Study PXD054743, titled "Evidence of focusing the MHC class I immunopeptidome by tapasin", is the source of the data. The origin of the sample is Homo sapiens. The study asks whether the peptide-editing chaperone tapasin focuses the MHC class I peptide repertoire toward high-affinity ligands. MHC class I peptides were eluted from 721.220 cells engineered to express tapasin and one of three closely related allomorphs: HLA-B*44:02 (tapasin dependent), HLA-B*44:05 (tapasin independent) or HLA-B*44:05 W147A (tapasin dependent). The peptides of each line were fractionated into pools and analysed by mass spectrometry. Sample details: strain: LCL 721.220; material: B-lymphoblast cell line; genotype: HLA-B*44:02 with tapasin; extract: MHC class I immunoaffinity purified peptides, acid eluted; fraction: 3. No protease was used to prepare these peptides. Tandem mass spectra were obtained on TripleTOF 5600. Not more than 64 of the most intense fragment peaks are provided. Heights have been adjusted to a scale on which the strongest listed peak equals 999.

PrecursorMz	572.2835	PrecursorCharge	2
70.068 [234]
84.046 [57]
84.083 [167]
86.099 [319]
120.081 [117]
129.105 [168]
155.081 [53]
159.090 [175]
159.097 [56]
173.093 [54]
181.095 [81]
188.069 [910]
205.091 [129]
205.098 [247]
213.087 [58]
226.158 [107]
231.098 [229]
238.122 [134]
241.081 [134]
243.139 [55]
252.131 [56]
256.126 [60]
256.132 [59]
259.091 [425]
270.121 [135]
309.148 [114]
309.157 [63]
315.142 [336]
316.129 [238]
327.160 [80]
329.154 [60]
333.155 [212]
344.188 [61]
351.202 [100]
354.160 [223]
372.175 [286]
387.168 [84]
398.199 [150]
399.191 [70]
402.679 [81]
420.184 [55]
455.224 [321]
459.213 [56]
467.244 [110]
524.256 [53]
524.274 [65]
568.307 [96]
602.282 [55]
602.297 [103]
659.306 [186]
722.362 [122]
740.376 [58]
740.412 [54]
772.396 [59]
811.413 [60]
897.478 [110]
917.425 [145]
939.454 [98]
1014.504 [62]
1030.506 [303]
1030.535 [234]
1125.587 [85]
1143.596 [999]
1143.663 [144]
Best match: EELLGPTAQW [99%]
PTMs: none | Formula: C52H78N12O17 | Bond coverage: 7 of 9 | From protein: Lymphocyte-specific protein 1 (LSP1, P33241) | Protein's organism: Homo sapiens | Neutral mass: 1142.552 Da
Matched peaks: y1 = 205.098, y2 = 333.155, y5 = 602.297, y6 = 659.306, y7 = 772.396, b2 = 259.091, b3 = 372.175, b7 = 740.376, b8 = 811.413, y2-H2O = 315.142, y2-NH3 = 316.129, y3-NH3 = 387.168, b2-H2O = 241.081, b3-H2O = 354.160, b4-H2O = 467.244, b5-H2O = 524.274, b7-H2O = 722.362, a2 = 231.098, a3 = 344.188, int GPT = 256.126, int PTAQ = 398.199, Imm-L/I = 86.099, Imm-W = 159.090